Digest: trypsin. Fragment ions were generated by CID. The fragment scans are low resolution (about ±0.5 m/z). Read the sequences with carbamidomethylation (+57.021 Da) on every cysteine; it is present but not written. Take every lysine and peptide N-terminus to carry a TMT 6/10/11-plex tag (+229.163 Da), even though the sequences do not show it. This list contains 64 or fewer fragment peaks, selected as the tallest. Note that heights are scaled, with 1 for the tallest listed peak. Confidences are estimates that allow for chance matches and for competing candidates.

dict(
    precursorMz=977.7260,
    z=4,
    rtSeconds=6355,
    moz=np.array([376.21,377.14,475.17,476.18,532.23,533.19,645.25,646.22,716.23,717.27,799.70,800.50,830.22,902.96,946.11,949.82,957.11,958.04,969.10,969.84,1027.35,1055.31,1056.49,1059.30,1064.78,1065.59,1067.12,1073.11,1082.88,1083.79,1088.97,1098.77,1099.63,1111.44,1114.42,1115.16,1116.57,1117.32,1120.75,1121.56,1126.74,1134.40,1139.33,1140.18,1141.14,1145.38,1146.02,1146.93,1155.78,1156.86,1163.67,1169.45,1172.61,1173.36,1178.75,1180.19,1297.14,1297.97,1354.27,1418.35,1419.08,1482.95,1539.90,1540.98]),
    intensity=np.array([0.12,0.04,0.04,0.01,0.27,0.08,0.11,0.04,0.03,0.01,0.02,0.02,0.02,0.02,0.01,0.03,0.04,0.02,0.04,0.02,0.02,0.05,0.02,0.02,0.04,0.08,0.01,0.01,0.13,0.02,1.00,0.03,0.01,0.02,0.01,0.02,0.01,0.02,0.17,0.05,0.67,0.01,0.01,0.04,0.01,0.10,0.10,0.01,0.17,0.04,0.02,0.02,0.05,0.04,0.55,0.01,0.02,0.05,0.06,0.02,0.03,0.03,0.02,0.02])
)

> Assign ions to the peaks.
ion	m/z
y1	376.21
y2	475.17
y3	532.23
y4	645.25
y16^2	957.11
y19^2	1117.32
b14^2	949.82
b21^2	1297.14
b23^2	1418.35
b18^2 or y29^3	1155.78
y1 iso1	377.14
y2 iso1	476.18
y3 iso1	533.19
y4 iso1	646.22

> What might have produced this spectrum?
ITFPGCFTNSCCSHPLSNPGELEENNAIGVK
Certainty: 99%
Could also be: n/a

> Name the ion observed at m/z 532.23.
Identity of m/z 532.23: y3 - the last 3 residues (GVK), charge 1+.

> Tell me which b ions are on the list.
b14, b21 and b23.